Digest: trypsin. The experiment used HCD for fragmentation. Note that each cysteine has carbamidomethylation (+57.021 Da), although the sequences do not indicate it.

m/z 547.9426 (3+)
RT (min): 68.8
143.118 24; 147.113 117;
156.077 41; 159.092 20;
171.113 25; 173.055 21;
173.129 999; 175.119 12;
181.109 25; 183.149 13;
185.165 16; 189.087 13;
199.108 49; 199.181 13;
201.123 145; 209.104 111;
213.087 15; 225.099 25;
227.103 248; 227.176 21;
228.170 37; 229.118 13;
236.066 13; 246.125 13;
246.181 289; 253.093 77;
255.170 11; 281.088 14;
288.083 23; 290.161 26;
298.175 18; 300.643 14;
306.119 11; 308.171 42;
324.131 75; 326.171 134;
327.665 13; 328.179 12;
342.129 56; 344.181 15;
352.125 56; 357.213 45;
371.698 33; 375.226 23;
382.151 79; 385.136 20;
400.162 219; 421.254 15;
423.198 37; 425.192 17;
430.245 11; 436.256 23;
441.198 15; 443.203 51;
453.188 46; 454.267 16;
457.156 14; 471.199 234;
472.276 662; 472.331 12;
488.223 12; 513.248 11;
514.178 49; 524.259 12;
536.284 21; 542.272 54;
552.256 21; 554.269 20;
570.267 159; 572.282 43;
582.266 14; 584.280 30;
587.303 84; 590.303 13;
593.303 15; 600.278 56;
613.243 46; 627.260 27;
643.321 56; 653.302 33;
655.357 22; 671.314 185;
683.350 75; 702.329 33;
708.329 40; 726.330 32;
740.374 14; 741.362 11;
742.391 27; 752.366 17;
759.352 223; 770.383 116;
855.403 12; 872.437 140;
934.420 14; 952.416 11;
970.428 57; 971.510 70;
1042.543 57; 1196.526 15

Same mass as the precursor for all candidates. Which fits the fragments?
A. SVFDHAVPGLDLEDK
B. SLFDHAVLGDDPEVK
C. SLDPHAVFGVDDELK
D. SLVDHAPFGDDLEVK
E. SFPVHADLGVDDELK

The answer is B.

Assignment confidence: near certain, 99%
Fragment matches:
m/z 143.118: int AV-CO
m/z 147.113: y1
m/z 171.113: int AV
m/z 173.055: int GD
m/z 173.129: a2
m/z 181.109: int HA-CO
m/z 199.108: int PE-CO
m/z 201.123: b2
m/z 209.104: int HA
m/z 213.087: int DP
m/z 225.099: int DH-CO
m/z 227.103: int PE
m/z 228.170: y2-H2O
m/z 229.118: int EV
m/z 246.181: y2
m/z 253.093: int DH
m/z 288.083: int GDD
m/z 300.643: b5++
m/z 308.171: int HAV
m/z 324.131: int DHA
m/z 326.171: int PEV
m/z 342.129: int DPE
m/z 357.213: y3-H2O
m/z 375.226: y3
m/z 385.136: int GDDP
m/z 400.162: int FDH
m/z 421.254: int HAVL
m/z 423.198: int DHAV
m/z 441.198: int DPEV
m/z 454.267: y4-H2O
m/z 457.156: int DDPE
m/z 471.199: int FDHA
m/z 472.276: y4
m/z 513.248: int LFDH
m/z 542.272: prec-NH3+++
m/z 572.282: a5
m/z 582.266: b5-H2O
m/z 587.303: y5
m/z 590.303: y11++
m/z 600.278: b5
m/z 643.321: a6
m/z 653.302: b6-H2O
m/z 671.314: b6
m/z 702.329: y6
m/z 742.391: a7
m/z 752.366: b7-H2O
m/z 759.352: y7
m/z 770.383: b7
m/z 855.403: y8-NH3
m/z 872.437: y8
m/z 971.510: y9
m/z 1042.543: y10